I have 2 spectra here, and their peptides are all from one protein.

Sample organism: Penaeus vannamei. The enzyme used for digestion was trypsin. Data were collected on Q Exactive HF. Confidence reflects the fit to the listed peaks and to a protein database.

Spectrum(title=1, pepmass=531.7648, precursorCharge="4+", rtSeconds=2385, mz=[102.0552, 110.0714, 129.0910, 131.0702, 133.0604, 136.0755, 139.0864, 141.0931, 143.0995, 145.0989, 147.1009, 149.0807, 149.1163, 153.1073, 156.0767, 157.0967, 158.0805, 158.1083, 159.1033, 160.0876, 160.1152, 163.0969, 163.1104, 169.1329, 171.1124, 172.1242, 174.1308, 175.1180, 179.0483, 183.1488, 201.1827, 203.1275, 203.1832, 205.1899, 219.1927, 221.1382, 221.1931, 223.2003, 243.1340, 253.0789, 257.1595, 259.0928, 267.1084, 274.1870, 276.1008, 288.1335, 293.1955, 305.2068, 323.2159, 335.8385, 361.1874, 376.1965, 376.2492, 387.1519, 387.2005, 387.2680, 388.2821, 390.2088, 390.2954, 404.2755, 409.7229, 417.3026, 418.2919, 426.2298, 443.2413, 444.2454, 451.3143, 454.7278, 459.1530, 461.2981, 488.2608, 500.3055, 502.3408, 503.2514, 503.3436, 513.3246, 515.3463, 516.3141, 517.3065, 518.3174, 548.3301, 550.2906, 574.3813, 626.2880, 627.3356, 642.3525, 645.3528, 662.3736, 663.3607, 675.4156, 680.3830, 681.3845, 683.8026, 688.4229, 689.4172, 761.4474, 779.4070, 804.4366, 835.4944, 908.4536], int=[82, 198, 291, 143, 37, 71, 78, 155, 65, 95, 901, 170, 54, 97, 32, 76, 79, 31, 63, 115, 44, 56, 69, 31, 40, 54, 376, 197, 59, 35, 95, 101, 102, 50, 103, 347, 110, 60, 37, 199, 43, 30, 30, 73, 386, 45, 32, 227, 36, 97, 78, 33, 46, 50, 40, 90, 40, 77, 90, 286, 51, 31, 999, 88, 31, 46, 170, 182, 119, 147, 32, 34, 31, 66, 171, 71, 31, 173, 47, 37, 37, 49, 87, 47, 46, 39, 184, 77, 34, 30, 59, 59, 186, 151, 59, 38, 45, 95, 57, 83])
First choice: [iTRAQ8plex]-AHEHEPMDDLEEIVR
Probability correct: 99%
Peak annotations:
175.1180 → y1
274.1870 → y2
387.2680 → y3
516.3141 → y4
645.3528 → y5
376.2492 → b1
257.1595 → b2(2+)
642.3525 → b3
779.4070 → b4
390.2088 → b4(2+)
908.4536 → b5
454.7278 → b5(2+)
503.2514 → b6(2+)
335.8385 → b6(3+)
626.2880 → b8(2+)
683.8026 → b9(2+)
627.3356 → y5-H2O
102.0552 → imm E
110.0714 → imm H

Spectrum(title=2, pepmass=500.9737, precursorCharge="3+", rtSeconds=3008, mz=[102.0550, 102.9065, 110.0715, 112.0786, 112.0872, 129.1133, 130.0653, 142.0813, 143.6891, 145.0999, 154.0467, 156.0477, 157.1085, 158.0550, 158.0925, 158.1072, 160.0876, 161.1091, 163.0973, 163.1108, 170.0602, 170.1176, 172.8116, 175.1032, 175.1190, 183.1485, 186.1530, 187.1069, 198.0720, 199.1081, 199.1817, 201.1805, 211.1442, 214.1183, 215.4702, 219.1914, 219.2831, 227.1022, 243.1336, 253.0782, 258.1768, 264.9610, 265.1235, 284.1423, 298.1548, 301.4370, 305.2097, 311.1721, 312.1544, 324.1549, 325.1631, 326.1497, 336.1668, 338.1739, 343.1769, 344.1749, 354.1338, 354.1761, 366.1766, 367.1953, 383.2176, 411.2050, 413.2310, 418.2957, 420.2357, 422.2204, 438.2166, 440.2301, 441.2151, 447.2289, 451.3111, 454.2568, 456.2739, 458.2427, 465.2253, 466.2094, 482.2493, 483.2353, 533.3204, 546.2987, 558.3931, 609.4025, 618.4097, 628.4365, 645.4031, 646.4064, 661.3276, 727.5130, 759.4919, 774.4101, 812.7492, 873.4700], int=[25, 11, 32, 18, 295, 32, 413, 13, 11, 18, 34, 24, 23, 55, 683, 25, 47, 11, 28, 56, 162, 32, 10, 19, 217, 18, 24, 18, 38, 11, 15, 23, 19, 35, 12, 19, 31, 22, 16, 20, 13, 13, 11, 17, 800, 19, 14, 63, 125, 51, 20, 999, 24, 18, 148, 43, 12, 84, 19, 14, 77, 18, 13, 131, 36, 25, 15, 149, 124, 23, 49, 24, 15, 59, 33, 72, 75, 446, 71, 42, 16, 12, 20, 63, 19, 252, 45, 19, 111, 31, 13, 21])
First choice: [iTRAQ8plex]-LPIVLDVGTNR
Probability correct: 99%
Peak annotations:
175.1190 → y1
447.2289 → y4
546.2987 → y5
661.3276 → y6
774.4101 → y7
873.4700 → y8
418.2957 → b1
628.4365 → b3
157.1085 → y1-H2O
158.0925 → y1-NH3
112.0872 → imm R-NH3
129.1133 → imm R
305.2097 → intact tag

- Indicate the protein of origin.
  Malic enzyme (C7M84_009761, A0A423T5V2).

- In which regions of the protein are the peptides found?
  LPIVLDVGTNR (244-254), AHEHEPMDDLEEIVR (412-426).

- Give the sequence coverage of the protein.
  Sequence coverage is 4% (26 of 627 residues).